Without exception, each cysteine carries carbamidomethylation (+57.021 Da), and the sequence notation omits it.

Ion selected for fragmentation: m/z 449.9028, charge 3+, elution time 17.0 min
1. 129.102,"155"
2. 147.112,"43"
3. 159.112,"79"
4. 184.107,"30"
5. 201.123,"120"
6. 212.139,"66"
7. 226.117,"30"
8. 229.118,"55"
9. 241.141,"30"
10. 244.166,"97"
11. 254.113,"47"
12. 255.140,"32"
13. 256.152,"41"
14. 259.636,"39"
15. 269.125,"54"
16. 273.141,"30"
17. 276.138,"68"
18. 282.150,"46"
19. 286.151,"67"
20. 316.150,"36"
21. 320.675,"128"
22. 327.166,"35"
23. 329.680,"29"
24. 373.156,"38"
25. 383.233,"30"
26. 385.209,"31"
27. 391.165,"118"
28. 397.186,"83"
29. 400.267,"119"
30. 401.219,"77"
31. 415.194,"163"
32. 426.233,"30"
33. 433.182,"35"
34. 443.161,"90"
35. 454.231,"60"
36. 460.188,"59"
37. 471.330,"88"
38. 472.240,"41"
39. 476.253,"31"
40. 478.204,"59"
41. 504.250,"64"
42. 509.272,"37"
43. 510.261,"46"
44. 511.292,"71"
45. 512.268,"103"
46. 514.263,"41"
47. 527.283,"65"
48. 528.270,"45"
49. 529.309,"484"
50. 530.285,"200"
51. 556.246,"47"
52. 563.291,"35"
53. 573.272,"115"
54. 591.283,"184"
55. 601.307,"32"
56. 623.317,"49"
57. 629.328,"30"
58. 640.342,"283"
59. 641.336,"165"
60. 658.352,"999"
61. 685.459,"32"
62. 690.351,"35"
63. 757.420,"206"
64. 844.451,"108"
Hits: {"M(+15.99)KDLSVEERPK": "high"}
Elemental formula: C56H98N16O20S | Calculated mass: 1346.6864 Da | Error: +0.1 ppm | Share of listed intensity explained: 69% | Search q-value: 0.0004 | Protein: Phenylalanine--tRNA ligase alpha subunit (pheS, Q8RHB4) | Location: 46-56 | Protein's organism: Fusobacterium nucleatum
Matched peaks:
| m/z | ion |
|---|---|
| 129.102 | y1-H2O |
| 147.112 | y1 |
| 201.123 | LS internal |
| 212.139 | b2-CH4SO |
| 229.118 | DL internal |
| 244.166 | y2 |
| 256.152 | y4-H2O^2 |
| 276.138 | b2 |
| 286.151 | ER internal |
| 316.150 | DLS internal |
| 320.675 | y5-H2O^2 |
| 327.166 | b3-CH4SO |
| 329.680 | y5^2 |
| 373.156 | b3-H2O |
| 391.165 | b3 |
| 397.186 | EER-H2O internal |
| 400.267 | y3 |
| 415.194 | EER internal |
| 476.253 | a4 |
| 504.250 | b4 |
| 514.263 | VEER internal |
| 527.283 | b5-CH4SO |
| 528.270 | y9-NH3^2 |
| 529.309 | y4 |
| 573.272 | b5-H2O |
| 591.283 | b5 |
| 640.342 | y5-H2O |
| 658.352 | y5 |
| 690.351 | b6 |
| 757.420 | y6 |
| 844.451 | y7 |

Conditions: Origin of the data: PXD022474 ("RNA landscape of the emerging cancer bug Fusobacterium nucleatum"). The sample was obtained from Fusobacterium nucleatum subsp. nucleatum ATCC 23726. Recorded for this sample: strain: ATCC 23726. Digestion: trypsin. The measurements used Orbitrap Fusion as the mass spectrometer and HCD for fragmentation.